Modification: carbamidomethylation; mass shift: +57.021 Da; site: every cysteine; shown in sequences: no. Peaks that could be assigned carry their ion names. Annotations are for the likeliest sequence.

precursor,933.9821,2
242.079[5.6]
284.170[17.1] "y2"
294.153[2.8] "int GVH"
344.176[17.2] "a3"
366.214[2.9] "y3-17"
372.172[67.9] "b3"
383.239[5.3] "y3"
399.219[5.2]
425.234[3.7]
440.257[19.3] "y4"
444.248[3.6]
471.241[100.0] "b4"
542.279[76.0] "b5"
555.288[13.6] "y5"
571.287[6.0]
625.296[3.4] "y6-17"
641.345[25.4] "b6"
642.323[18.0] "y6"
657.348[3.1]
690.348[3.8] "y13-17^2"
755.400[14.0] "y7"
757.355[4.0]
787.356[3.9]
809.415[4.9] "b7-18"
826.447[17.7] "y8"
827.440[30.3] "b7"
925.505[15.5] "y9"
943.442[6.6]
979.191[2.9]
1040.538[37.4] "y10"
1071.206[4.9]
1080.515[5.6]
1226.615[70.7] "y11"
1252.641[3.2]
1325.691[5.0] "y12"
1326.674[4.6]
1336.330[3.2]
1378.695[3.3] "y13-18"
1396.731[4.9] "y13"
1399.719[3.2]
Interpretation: [+42.0106]-TDLVAVWDVALSDGVHK
Match probability: 0.99
Mods: acetylation on the N-terminus; Molecular formula: C84H131N21O27; Monoisotopic mass: 1865.9523 Da; Backbone bonds with an ion: 13 of 16; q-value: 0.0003

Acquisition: Sample species: Mus musculus. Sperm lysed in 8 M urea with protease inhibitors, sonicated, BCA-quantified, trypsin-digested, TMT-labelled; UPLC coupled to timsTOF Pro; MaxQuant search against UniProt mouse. Conditions of this sample: material: sperm from caudal epididymis; time: 8 weeks old; multiplexed genotypes: Tmem232 knockout and wild type. Digestion was done with trypsin. The instrument was timsTOF Pro. Fragment m/z values are singly charged equivalents where a charge could be assigned, and as recorded otherwise.